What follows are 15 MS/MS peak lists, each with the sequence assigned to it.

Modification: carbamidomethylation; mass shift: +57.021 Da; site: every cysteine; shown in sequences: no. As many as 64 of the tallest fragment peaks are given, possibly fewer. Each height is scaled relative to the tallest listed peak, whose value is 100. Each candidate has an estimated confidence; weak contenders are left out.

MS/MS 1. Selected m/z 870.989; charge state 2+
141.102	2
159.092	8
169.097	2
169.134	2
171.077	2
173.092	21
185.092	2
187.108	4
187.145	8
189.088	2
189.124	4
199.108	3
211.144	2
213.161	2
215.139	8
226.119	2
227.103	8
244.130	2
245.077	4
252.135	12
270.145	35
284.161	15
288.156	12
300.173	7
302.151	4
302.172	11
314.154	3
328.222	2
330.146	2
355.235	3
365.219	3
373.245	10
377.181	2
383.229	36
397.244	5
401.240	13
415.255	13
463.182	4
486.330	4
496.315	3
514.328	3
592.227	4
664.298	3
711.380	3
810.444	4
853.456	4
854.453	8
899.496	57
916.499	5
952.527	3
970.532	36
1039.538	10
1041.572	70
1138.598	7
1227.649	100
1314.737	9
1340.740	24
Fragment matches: 189.124 y(2) | 899.496 y(8) | 970.532 y(9) | 1041.572 y(10) | 1227.649 y(11) | 1340.740 y(12) | 187.108 b(2) | 288.156 b(3) | 401.240 b(4) | 514.328 b(5) | 952.527 y(9)-H2O | 169.097 b(2)-H2O | 270.145 b(3)-H2O | 383.229 b(4)-H2O | 496.315 b(5)-H2O | 373.245 a(4) | 486.330 a(5) | 171.077 internal ST-H2O | 187.145 internal TL-CO | 189.088 internal ST | 215.139 internal TL | 284.161 internal STL-H2O | 300.173 internal IW | 302.172 internal STL | 328.222 internal TLI | 415.255 internal STLI | 711.380 internal PRLQSE | 159.092 imm W
Candidates:
  VSTLIWAAPRLQSEVA (near certain, 99%)
Mods: none
Source protein: IST1 homolog (Ist1, Q9CX00)
Organism: Mus musculus

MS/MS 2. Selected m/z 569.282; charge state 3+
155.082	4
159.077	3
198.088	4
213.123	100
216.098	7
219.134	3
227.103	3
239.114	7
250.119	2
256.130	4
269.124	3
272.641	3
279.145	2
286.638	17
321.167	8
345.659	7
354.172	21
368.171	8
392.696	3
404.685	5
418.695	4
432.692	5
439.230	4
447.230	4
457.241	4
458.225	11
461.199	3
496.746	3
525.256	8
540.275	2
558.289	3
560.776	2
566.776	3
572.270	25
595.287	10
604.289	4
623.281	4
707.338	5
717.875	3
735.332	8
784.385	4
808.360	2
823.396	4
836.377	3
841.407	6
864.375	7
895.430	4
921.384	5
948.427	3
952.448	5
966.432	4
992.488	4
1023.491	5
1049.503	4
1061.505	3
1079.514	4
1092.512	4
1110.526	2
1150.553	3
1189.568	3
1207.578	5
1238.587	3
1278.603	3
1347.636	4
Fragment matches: 213.123 y(2) | 159.077 b(2) | 256.130 b(3) | 966.432 b(9) | 1079.514 b(10) | 1150.553 b(11) | 1207.578 b(12) | 604.289 b(12) 2+ | 1278.603 b(13) | 1238.587 y(12)-H2O | 595.287 b(6)-H2O | 948.427 b(9)-H2O | 1061.505 b(10)-H2O | 566.776 b(11)-H2O 2+ | 1189.568 b(12)-H2O | 1347.636 b(14)-H2O | 198.088 internal GAS-H2O | 216.098 internal GAS
Candidates:
  TGPPPYHESLAGASQPP (very likely, 90%)
Mods: none
Source protein: Protein shisa-5 (Shisa5, Q9D7I0)
Organism: Mus musculus

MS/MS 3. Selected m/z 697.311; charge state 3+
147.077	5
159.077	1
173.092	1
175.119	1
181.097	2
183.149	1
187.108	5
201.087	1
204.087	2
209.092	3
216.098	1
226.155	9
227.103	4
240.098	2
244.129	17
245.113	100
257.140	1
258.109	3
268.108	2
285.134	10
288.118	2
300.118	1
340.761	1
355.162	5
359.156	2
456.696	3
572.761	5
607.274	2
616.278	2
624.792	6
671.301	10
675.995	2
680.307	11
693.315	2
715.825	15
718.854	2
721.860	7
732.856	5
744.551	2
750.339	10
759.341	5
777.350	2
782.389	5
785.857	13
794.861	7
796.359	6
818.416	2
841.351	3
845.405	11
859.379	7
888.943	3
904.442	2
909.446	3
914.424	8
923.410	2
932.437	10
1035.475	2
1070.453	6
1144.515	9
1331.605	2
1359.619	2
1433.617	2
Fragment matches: 245.113 y(2) | 859.379 y(8) | 285.134 b(2) | 845.405 b(6) | 932.437 b(7) | 1144.515 b(9) | 572.761 b(9) 2+ | 616.278 b(10) 2+ | 1359.619 b(11) | 680.307 b(11) 2+ | 715.825 b(12) 2+ | 759.341 b(13) 2+ | 794.861 b(14) 2+ | 923.410 b(16) 2+ | 227.103 y(2)-H2O | 355.162 y(3)-H2O | 914.424 b(7)-H2O | 607.274 b(10)-H2O 2+ | 671.301 b(11)-H2O 2+ | 750.339 b(13)-H2O 2+ | 785.857 b(14)-H2O 2+ | 257.140 a(2) | 904.442 a(7) | 1331.605 a(11) | 159.077 internal AS | 173.092 internal AE-CO | 201.087 internal AE | 216.098 internal SQ | 240.098 internal EQ-H2O | 258.109 internal EQ | 288.118 internal SAE | 300.118 internal SPD | 359.156 internal ASAE
Candidates:
  FHQRFESPDSQASAEQPE (near certain, 99%)
Mods: none
Source protein: Vacuolar protein sorting-associated protein 26A (Vps26a, P40336)
Organism: Mus musculus

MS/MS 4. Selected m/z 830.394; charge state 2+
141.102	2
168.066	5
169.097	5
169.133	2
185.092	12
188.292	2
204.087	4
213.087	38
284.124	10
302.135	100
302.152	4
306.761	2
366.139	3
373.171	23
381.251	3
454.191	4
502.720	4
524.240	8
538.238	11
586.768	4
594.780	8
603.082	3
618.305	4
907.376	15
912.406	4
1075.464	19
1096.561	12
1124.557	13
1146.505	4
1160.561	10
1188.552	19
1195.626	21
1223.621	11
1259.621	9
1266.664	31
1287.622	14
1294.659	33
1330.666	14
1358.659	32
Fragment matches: 302.135 y(3) | 373.171 y(4) | 907.376 b(6) | 502.720 b(7) 2+ | 1075.464 b(8) | 538.238 b(8) 2+ | 1188.552 b(9) | 594.780 b(9) 2+ | 1287.622 b(10) | 1358.659 b(11) | 284.124 y(3)-H2O | 1124.557 b(9)-CH4SO | 1223.621 b(10)-CH4SO | 1294.659 b(11)-CH4SO | 1160.561 a(9) | 1259.621 a(10) | 1330.666 a(11) | 141.102 internal PA-CO | 169.097 internal PA | 185.092 internal PD-CO | 213.087 internal PD | 381.251 internal PAIV
Candidates:
  YYRYM[Oxidation]NPAIVAPDA (very likely, 90%)
Mods: oxidation on M5
Source protein: Ras GTPase-activating-like protein IQGAP1 (Iqgap1, Q9JKF1)
Organism: Mus musculus

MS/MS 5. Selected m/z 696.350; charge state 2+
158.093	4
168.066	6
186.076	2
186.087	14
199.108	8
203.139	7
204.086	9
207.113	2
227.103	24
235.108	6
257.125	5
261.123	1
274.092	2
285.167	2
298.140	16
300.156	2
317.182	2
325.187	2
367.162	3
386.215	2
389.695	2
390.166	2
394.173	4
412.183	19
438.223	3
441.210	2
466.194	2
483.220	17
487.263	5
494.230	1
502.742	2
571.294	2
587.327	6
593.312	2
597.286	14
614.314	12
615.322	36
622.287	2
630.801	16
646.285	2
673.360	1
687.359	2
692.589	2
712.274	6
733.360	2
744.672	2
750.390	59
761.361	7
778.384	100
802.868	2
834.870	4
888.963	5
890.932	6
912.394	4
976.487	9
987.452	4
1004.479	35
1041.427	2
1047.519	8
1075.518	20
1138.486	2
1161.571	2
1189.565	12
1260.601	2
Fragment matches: 203.139 y(2) | 317.182 y(3) | 614.314 y(6) | 285.167 b(2) | 386.215 b(3) | 487.263 b(4) | 615.322 b(5) | 778.384 b(6) | 389.695 b(6) 2+ | 438.223 b(7) 2+ | 1004.479 b(8) | 502.742 b(8) 2+ | 1075.518 b(9) | 1189.565 b(10) | 1260.601 b(11) | 630.801 b(11) 2+ | 300.156 y(3)-NH3 | 597.286 y(6)-NH3 | 761.361 b(6)-NH3 | 987.452 b(8)-NH3 | 494.230 b(8)-NH3 2+ | 622.287 b(11)-NH3 2+ | 587.327 a(5) | 750.390 a(6) | 976.487 a(8) | 1047.519 a(9) | 1161.571 a(10) | 158.093 internal AN-CO | 186.087 internal AN | 199.108 internal PE-CO | 227.103 internal PE | 257.125 internal ANA | 261.123 internal YP | 298.140 internal PEA | 390.166 internal YPE | 412.183 internal PEAN | 483.220 internal PEANA
Candidates:
  RQTTQYPEANAL (near certain, 99%)
Mods: none

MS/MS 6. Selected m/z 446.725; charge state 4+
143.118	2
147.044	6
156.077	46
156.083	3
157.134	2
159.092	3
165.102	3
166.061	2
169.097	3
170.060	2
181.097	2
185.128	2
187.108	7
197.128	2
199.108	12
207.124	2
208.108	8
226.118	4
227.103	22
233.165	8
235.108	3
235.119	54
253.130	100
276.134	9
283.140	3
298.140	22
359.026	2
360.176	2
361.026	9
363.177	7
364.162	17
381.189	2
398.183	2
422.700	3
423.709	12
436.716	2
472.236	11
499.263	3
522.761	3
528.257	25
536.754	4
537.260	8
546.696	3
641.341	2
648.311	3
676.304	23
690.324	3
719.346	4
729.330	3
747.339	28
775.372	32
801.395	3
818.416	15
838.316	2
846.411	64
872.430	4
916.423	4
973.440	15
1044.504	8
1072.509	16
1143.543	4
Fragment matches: 156.077 y(1) | 253.130 y(2) | 381.189 y(3) | 528.257 y(4) | 641.341 y(5) | 499.263 b(5) | 775.372 b(7) | 846.411 b(8) | 423.709 b(8) 2+ | 472.236 b(9) 2+ | 1072.509 b(10) | 536.754 b(10) 2+ | 1143.543 b(11) | 235.119 y(2)-H2O | 363.177 y(3)-H2O | 364.162 y(3)-NH3 | 818.416 a(8) | 157.134 internal AL-CO | 169.097 internal AP | 185.128 internal AL | 199.108 internal PE-CO | 226.118 internal QP | 227.103 internal PE | 276.134 internal FQ | 298.140 internal EAP
Candidates:
  VGGERFEAPEALFQPH (near certain, 99%)
Mods: none
Source protein: Actin-related protein 2 (Actr2, P61161)
Organism: Mus musculus

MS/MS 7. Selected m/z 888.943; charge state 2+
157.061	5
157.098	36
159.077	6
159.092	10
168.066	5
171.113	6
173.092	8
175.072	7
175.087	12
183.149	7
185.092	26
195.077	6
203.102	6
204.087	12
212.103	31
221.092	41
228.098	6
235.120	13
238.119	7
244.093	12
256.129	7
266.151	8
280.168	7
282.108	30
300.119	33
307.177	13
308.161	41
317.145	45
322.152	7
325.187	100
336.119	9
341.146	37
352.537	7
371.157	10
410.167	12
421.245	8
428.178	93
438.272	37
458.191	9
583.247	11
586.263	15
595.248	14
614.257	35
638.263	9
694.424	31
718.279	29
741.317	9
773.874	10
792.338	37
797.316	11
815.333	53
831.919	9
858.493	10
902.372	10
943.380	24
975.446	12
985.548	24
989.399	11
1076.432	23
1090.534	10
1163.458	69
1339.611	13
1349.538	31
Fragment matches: 638.263 y(7) | 792.338 y(9) | 1339.611 y(13) | 831.919 y(16) 2+ | 212.103 b(2) | 325.187 b(3) | 438.272 b(4) | 694.424 b(6) | 985.548 b(8) | 173.092 y(2)-H2O | 195.077 b(2)-NH3 | 307.177 b(3)-H2O | 308.161 b(3)-NH3 | 421.245 b(4)-NH3 | 238.119 internal GPT-H2O | 256.129 internal GPT | 371.157 internal PTGD | 458.191 internal PTGDS
Candidates:
  NPLLKQYQGPTGDSSAT (very likely, 90%)
Mods: none
Source protein: Neutral amino acid transporter B(0) (Slc1a5, P51912)
Organism: Mus musculus

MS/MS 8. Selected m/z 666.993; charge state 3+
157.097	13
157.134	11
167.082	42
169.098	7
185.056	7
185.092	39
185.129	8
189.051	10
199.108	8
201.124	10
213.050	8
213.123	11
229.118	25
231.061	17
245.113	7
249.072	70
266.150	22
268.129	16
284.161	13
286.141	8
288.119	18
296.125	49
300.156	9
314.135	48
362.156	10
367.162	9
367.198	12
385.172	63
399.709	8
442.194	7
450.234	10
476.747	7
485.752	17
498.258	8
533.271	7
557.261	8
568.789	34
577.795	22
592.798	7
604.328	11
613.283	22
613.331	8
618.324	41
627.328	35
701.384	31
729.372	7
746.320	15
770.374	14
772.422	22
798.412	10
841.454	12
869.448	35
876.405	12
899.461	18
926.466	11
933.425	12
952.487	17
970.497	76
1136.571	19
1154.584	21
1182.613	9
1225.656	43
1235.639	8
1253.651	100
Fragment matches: 249.072 y(2) | 362.156 y(3) | 746.320 y(7) | 169.098 b(2) | 770.374 b(7) | 869.448 b(8) | 970.497 b(9) | 485.752 b(9) 2+ | 1154.584 b(11) | 577.795 b(11) 2+ | 1253.651 b(12) | 627.328 b(12) 2+ | 231.061 y(2)-H2O | 952.487 b(9)-H2O | 476.747 b(9)-H2O 2+ | 1136.571 b(11)-H2O | 568.789 b(11)-H2O 2+ | 1235.639 b(12)-H2O | 618.324 b(12)-H2O 2+ | 841.454 a(8) | 1225.656 a(12) | 157.097 internal PS-CO | 157.134 internal AL-CO | 167.082 internal PS-H2O | 185.092 internal PS | 185.129 internal AL | 199.108 internal TP | 201.124 internal VT | 229.118 internal LD | 266.150 internal PSV-H2O | 268.129 internal TPS-H2O | 284.161 internal PSV | 286.141 internal TPS | 288.119 internal SEA | 296.125 internal PSE-H2O | 300.156 internal ALD | 314.135 internal PSE | 385.172 internal PSEA | 498.258 internal PSEAL | 613.283 internal PSEALD
Candidates:
  APETRSQVTPSVPSEALDD (very likely, 90%)
Mods: none

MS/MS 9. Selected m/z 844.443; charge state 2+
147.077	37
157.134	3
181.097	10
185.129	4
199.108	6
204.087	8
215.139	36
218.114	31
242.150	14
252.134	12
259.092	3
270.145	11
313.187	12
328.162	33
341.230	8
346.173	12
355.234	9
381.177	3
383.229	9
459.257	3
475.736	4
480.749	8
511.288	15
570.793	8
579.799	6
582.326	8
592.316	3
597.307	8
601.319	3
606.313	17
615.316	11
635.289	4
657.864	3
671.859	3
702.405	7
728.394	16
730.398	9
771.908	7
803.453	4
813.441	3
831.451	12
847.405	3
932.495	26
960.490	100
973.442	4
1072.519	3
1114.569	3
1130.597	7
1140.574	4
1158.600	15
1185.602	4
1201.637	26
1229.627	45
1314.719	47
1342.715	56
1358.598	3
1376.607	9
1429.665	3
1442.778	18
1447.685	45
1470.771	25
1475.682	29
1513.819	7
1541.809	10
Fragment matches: 147.077 y(1) | 218.114 y(2) | 346.173 y(3) | 459.257 y(4) | 728.394 y(7) | 185.129 b(2) | 341.230 b(3) | 730.398 b(6) | 831.451 b(7) | 960.490 b(8) | 480.749 b(8) 2+ | 1158.600 b(10) | 579.799 b(10) 2+ | 1229.627 b(11) | 615.316 b(11) 2+ | 1342.715 b(12) | 671.859 b(12) 2+ | 1470.771 b(13) | 1541.809 b(14) | 328.162 y(3)-H2O | 813.441 b(7)-H2O | 1140.574 b(10)-H2O | 570.793 b(10)-H2O 2+ | 606.313 b(11)-H2O 2+ | 157.134 a(2) | 702.405 a(6) | 803.453 a(7) | 932.495 a(8) | 1130.597 a(10) | 1201.637 a(11) | 1314.719 a(12) | 1442.778 a(13) | 1513.819 a(14) | 181.097 internal PT-H2O | 199.108 internal PT | 242.150 internal IQ | 252.134 internal PTA-H2O | 270.145 internal PTA | 313.187 internal AIQ | 383.229 internal PTAI | 511.288 internal PTAIQ | 582.326 internal PTAIQA
Candidates:
  IARQNFTEPTAIQAQ (near certain, 99%)
Mods: none

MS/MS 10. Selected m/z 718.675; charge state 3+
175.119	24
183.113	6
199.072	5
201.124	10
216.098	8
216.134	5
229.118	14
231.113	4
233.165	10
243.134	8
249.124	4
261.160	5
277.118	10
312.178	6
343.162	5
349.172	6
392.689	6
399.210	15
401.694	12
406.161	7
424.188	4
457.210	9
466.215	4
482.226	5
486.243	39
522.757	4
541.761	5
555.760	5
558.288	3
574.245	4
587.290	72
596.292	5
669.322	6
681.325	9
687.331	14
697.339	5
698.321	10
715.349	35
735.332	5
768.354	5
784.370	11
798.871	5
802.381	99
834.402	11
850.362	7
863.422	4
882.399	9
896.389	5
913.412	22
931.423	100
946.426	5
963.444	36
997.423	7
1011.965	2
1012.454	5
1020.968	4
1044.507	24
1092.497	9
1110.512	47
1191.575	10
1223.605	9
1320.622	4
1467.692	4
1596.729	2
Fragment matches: 175.119 y(1) | 312.178 y(2) | 399.210 y(3) | 486.243 y(4) | 587.290 y(5) | 715.349 y(6) | 802.381 y(7) | 401.694 y(7) 2+ | 931.423 y(8) | 466.215 y(8) 2+ | 1044.507 y(9) | 522.757 y(9) 2+ | 1191.575 y(10) | 596.292 y(10) 2+ | 1320.622 y(11) | 1467.692 y(12) | 1596.729 y(13) | 798.871 y(13) 2+ | 1020.968 y(17) 2+ | 229.118 b(2) | 343.162 b(3) | 558.288 b(5) | 687.331 b(6) | 834.402 b(7) | 963.444 b(8) | 482.226 b(8) 2+ | 1110.512 b(9) | 555.760 b(9) 2+ | 1223.605 b(10) | 784.370 b(13) 2+ | 697.339 y(6)-H2O | 698.321 y(6)-NH3 | 349.172 y(6)-H2O 2+ | 392.689 y(7)-H2O 2+ | 913.412 y(8)-H2O | 457.210 y(8)-H2O 2+ | 1011.965 y(17)-H2O 2+ | 1012.454 y(17)-NH3 2+ | 669.322 b(6)-H2O | 1092.497 b(9)-H2O | 201.124 a(2) | 216.098 internal SQ | 216.134 internal SK | 233.165 internal FI-CO | 243.134 internal IE | 249.124 internal EF-CO | 261.160 internal FI | 277.118 internal EF | 406.161 internal EFE | 424.188 internal FEF
Candidates:
  IDNSKEFEFIESQTSSHR (near certain, 99%)
Mods: none
Source protein: C-type lectin domain family 7 member A (Clec7a, Q6QLQ4)
Organism: Mus musculus

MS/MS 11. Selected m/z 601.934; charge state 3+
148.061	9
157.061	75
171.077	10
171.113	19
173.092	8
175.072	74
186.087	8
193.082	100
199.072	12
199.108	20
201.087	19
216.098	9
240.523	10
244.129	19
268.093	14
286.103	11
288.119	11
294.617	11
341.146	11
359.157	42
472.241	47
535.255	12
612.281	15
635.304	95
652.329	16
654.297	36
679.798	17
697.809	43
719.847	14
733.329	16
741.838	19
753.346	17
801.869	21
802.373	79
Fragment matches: 193.082 y(2) | 244.129 b(2) | 359.157 b(3) | 472.241 b(4) | 635.304 b(5) | 612.281 b(11) 2+ | 741.838 b(14) 2+ | 175.072 y(2)-H2O | 341.146 b(3)-H2O | 171.077 b(3)-H2O 2+ | 654.297 b(12)-NH3 2+ | 697.809 b(13)-NH3 2+ | 733.329 b(14)-NH3 2+ | 173.092 internal AE-CO | 201.087 internal AE | 216.098 internal NT | 288.119 internal SAE
Candidates:
  KDDLYKDSSGNTSAESS (very likely, 90%)
Mods: none

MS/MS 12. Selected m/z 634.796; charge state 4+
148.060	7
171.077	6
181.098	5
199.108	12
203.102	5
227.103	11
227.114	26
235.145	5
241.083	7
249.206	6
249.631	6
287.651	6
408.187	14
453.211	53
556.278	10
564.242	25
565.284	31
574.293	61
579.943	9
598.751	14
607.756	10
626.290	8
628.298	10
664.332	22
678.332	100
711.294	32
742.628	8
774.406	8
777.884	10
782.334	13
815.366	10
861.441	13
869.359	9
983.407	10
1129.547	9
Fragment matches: 227.114 y(2) | 453.211 y(4) | 711.294 y(6) | 782.334 y(7) | 869.359 y(8) | 983.407 y(9) | 1129.547 b(11) | 565.284 b(11) 2+ | 678.332 b(13) 2+ | 564.242 y(5)-H2O | 556.278 b(11)-H2O 2+ | 181.098 internal TP-H2O | 199.108 internal TP | 227.103 internal PE
Candidates:
  KAQEDSRGVGTPEPTNSAEEPEHA (very likely, 90%)
Mods: none

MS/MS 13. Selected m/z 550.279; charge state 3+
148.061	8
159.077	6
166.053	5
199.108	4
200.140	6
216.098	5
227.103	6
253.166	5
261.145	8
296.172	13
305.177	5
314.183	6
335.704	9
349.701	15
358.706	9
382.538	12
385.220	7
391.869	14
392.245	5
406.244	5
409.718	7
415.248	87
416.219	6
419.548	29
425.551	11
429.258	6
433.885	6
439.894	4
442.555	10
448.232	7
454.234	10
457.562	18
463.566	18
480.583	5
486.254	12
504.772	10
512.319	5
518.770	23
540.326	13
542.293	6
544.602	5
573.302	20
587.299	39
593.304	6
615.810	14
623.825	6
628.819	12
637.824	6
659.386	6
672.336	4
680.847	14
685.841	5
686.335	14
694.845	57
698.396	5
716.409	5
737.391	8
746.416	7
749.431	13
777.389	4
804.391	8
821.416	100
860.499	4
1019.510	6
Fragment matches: 148.061 y(1) | 261.145 y(2) | 385.220 b(3) | 409.718 b(6) 2+ | 518.770 b(8) 2+ | 587.299 b(9) 2+ | 637.824 b(10) 2+ | 694.845 b(11) 2+ | 253.166 b(2)-NH3 | 1019.510 b(8)-NH3 | 628.819 b(10)-H2O 2+ | 685.841 b(11)-H2O 2+ | 686.335 b(11)-NH3 2+ | 544.602 precursor-NH3 3+
Candidates:
  LRDNYRFAHTNIE (near certain, 99%)
Mods: none
Source protein: Protein disulfide-isomerase A3 (Pdia3, P27773)
Organism: Mus musculus

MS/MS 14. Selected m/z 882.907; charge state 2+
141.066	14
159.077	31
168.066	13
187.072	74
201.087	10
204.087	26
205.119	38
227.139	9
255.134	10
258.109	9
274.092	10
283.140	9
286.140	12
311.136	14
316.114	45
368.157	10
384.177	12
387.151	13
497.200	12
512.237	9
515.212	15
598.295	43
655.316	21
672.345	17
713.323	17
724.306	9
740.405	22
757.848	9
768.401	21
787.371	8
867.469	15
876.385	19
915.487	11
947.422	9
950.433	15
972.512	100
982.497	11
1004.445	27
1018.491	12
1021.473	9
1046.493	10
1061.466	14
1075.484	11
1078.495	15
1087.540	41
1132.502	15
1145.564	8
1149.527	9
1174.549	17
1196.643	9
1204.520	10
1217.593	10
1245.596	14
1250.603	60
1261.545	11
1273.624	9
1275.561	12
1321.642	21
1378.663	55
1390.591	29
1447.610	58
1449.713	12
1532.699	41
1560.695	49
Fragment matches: 205.119 y(2) | 915.487 y(9) | 972.512 y(10) | 1087.540 y(11) | 1250.603 y(12) | 1321.642 y(13) | 1378.663 y(14) | 187.072 b(2) | 316.114 b(3) | 387.151 b(4) | 515.212 b(6) | 1204.520 b(12) | 1275.561 b(13) | 1390.591 b(14) | 1447.610 b(15) | 724.306 b(15) 2+ | 1560.695 b(16) | 497.200 b(6)-H2O | 159.077 a(2) | 1532.699 a(16) | 201.087 internal EA | 258.109 internal EAG | 286.140 internal DGI | 598.295 internal PRTADG
Candidates:
  GEEAGAYDGPRTADGIVS (near certain, 99%)
Mods: none
Source protein: Protein disulfide-isomerase A3 (Pdia3, P27773)
Organism: Mus musculus

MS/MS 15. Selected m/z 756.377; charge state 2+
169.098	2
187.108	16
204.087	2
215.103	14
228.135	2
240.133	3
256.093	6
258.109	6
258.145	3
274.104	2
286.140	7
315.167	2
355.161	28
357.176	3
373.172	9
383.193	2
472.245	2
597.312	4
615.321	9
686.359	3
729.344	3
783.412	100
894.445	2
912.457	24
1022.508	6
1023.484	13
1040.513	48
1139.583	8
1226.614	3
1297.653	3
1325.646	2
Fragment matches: 187.108 y(2) | 258.145 y(3) | 615.321 y(6) | 686.359 y(7) | 783.412 y(8) | 912.457 y(9) | 1040.513 y(10) | 1139.583 y(11) | 1226.614 y(12) | 1297.653 y(13) | 215.103 b(2) | 286.140 b(3) | 373.172 b(4) | 472.245 b(5) | 729.344 b(7) | 1325.646 b(13) | 169.098 y(2)-H2O | 240.133 y(3)-H2O | 597.312 y(6)-H2O | 894.445 y(9)-H2O | 1022.508 y(10)-H2O | 1023.484 y(10)-NH3 | 355.161 b(4)-H2O | 228.135 internal VQ | 256.093 internal DAS-H2O | 258.109 internal QE | 274.104 internal DAS | 315.167 internal SVQ | 357.176 internal VQE
Candidates:
  VDASVQEPASNRAPA (near certain, 99%)
Mods: none
Source protein: E3 ubiquitin-protein ligase RNF217 (Rnf217, D3YYI7)
Organism: Mus musculus

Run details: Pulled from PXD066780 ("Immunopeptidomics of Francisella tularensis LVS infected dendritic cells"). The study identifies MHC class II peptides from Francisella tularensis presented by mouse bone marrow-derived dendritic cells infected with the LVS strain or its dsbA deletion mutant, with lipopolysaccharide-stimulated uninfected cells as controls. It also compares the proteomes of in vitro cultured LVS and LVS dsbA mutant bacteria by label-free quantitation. The experiment did not involve protease digestion of the sample. Spectrometer: Q Exactive.